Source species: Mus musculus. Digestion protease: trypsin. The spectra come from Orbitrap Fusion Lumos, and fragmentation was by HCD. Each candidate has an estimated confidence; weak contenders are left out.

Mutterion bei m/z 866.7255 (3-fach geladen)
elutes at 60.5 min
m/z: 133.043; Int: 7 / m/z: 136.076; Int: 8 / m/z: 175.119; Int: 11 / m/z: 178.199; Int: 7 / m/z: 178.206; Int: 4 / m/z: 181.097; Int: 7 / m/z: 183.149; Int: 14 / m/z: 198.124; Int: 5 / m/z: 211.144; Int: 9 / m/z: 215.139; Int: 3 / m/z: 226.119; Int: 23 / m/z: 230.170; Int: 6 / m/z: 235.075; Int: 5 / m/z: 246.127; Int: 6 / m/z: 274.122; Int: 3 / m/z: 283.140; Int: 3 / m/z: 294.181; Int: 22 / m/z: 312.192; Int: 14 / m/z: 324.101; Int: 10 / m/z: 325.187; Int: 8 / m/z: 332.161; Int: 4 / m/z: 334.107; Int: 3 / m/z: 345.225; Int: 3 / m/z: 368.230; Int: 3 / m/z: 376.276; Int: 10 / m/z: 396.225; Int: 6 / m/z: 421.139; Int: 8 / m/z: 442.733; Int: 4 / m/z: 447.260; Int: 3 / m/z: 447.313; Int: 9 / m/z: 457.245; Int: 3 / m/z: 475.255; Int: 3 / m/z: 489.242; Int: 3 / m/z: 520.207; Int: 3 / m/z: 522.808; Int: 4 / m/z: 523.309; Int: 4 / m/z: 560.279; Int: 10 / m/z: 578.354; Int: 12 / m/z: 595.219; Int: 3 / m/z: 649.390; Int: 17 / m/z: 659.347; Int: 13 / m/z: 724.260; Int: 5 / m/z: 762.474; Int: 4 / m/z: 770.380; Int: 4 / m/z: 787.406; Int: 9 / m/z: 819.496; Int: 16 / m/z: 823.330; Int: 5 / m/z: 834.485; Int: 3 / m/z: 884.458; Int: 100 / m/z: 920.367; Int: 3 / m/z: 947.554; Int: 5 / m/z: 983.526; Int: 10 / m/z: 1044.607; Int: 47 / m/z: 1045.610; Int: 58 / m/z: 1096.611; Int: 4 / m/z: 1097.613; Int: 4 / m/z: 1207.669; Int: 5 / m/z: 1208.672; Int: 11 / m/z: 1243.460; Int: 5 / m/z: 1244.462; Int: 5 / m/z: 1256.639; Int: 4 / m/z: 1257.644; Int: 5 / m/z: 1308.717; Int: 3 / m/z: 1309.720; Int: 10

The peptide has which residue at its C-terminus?
Arginine (R).

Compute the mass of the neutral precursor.
2597.155 Da, the result of (m/z minus 1.00728) times 3.

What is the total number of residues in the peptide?
Its length is 23 residues.

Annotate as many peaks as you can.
[(175.119, "y1 +R"), (489.242, "y4 +NAE"), (560.279, "y5 +A"), (659.347, "y6 +V"), (787.406, "y7 +Q"), (884.458, "y8 +P"), (442.733, "y8 2+"), (983.526, "y9 +V"), (1096.611, "y10 +L"), (1256.639, "y11 +C(+57.02)"), (324.101, "b2 +YC(+57.02)"), (595.219, "b5 +VGD"), (724.260, "b6 +E"), (823.330, "b7 +V"), (1243.460, "b11"), (770.380, "y7-NH3"), (325.187, "internal VPQ"), (334.107, "internal M(+15.99)AD"), (396.225, "internal PQVA"), (421.139, "internal SM(+15.99)AD"), (133.043, "C(cam) immonium"), (136.076, "Y immonium"), (1097.613, "y10 13C"), (1244.462, "b11 13C"), (1257.644, "y11 13C")]

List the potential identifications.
{"YC(+57.02)VGDEVSM(+15.99)ADVC(+57.02)LVPQVANAER": "99%"}

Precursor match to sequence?
The error is -0.5 ppm relative to the theoretical m/z of 866.7259.

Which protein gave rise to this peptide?
Maleylacetoacetate isomerase (Gstz1, Q9WVL0), residues 153 to 175.

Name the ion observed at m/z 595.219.
The peak at m/z 595.219 is b5: the first 5 residues (YCVGD), charge 1+.